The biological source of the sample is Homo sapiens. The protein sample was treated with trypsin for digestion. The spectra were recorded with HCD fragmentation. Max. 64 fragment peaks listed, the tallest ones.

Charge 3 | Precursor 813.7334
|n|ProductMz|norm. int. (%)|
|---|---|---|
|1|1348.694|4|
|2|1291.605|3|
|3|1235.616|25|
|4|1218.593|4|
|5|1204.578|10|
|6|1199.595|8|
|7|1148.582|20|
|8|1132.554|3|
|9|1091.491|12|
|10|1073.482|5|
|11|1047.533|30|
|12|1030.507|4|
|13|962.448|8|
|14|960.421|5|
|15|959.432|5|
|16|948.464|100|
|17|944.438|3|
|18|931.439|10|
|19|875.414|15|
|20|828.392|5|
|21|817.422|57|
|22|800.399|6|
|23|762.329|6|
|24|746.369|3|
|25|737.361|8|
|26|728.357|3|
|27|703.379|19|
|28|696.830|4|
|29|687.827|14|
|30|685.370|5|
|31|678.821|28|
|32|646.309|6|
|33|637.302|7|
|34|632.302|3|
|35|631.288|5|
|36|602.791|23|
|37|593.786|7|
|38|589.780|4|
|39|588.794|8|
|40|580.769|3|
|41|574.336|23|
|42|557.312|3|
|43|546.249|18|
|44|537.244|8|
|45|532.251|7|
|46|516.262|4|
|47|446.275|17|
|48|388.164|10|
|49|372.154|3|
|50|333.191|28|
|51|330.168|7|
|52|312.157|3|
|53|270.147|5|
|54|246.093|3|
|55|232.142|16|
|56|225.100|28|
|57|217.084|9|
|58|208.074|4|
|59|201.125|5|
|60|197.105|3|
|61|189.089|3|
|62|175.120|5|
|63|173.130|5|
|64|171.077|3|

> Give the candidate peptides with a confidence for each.
1. SHYKDMLSELSTVMNEQITGR (99%)

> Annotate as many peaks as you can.
948.464 y(8) | 817.422 y(7) | 1047.533 y(9) | 333.191 y(3) | 225.100 b(2) | 1235.616 y(11) | 574.336 y(5) | 602.791 b(10)(2+) | 1148.582 y(10) | 703.379 y(6) | 546.249 b(9)(2+) | 446.275 y(4) | 232.142 y(2) | 875.414 b(7) | 687.827 b(12)-18(2+) | 1091.491 b(9) | 931.439 y(8)-17 | 1204.578 b(10) | 388.164 b(3) | 217.084 internal SE | 962.448 b(8) | 537.244 b(9)-18(2+) | 737.361 b(13)-18(2+) | 637.302 b(11)-18(2+) | 330.168 internal LSE | 593.786 b(10)-18(2+) | 800.399 y(7)-17 | 762.329 b(6) | 646.309 b(11)(2+) | 1073.482 b(9)-18 | 201.125 internal LS | 631.288 b(5) | 173.130 internal LS-28 | 685.370 y(6)-18 | 175.120 y(1) | 1348.694 y(12) | 1030.507 y(9)-17 | 1218.593 y(11)-17 | 516.262 b(4) | 696.830 b(12)(2+) | 312.157 internal LSE-18 | 171.077 internal ST-18 | 1291.605 b(11) | 557.312 y(5)-17 | 944.438 b(8)-18 | 372.154 internal NEQ | 189.089 internal ST | 246.093 internal MN | 746.369 b(13)(2+) | 197.105 a(2)